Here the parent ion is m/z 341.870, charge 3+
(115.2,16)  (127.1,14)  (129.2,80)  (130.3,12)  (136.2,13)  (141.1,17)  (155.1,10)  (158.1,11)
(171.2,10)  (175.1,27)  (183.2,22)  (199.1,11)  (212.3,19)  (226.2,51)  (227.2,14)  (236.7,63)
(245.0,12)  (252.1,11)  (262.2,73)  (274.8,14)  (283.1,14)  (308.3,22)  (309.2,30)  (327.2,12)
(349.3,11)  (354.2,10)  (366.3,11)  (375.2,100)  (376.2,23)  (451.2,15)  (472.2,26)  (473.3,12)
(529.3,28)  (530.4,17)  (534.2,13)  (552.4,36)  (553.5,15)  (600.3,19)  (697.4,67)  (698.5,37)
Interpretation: TPKPAGPLSR
Probability: 0.99
Calculated mass: 1022.5873 Da
Bonds covered: 8 of 9
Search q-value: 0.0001
Precursor neutral mass: 1022.588 Da
Peak identities: 158.1 (y1-NH3) | 171.2 (a2) | 175.1 (y1) | 199.1 (b2) | 236.7 (y4 2+) | 262.2 (y2) | 309.2 (b3-H2O) | 327.2 (b3) | 349.3 (y7 2+) | 375.2 (y3) | 376.2 (y3 iso1) | 472.2 (y4) | 529.3 (y5) | 534.2 (b6-H2O) | 552.4 (b6) | 553.5 (b6 iso1) | 600.3 (y6) | 697.4 (y7) | 698.5 (y7 iso1)

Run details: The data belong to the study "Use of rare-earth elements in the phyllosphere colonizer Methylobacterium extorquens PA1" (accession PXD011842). Sample organism: Methylorubrum extorquens PA1. Sample conditions: strain: PA1; material: bacterial cells. Peptides were produced with trypsin as the protease. Acquisition: HCD on Orbitrap Fusion. Fragment m/z values are accurate only to about 0.5.